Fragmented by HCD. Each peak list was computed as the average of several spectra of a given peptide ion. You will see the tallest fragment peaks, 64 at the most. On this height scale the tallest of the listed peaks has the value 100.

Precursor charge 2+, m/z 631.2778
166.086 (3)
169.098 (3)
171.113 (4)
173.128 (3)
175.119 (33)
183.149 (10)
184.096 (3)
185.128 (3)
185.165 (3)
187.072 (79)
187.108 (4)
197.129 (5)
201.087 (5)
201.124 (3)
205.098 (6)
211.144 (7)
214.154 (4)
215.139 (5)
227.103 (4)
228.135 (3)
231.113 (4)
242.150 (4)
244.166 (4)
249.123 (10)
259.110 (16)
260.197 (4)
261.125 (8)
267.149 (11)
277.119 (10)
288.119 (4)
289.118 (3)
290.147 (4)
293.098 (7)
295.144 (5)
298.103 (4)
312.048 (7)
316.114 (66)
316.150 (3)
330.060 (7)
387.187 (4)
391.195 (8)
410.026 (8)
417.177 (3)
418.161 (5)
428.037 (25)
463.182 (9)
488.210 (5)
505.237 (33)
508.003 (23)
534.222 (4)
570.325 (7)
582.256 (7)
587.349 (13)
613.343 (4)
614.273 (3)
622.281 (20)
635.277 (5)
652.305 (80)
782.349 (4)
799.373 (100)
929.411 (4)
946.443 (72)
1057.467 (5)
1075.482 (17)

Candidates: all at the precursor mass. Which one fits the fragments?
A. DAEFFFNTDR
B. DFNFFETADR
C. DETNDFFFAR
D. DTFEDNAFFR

Candidate A, DAEFFFNTDR. Matching the b and y ions to the spectrum gives 11 for A, 2 for B, 1 for C and 1 for D.

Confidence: very strong, 99%
Labelled peaks: 799.373 -> y6 | 652.305 -> y5 | 187.072 -> b2 | 946.443 -> y7 | 316.114 -> b3 | 175.119 -> y1 | 505.237 -> y4 | 1075.482 -> y8 | 259.110 -> internal EF-H2O | 267.149 -> internal FF-CO | 277.119 -> internal EF | 249.123 -> internal EF-CO | 463.182 -> b4 | 391.195 -> y3 | 488.210 -> y4-NH3 | 295.144 -> internal FF | 201.087 -> internal AE | 1057.467 -> y8-H2O | 635.277 -> y5-NH3 | 782.349 -> y6-NH3 | 290.147 -> y2 | 929.411 -> y7-NH3 | 288.119 -> a3 | 298.103 -> b3-H2O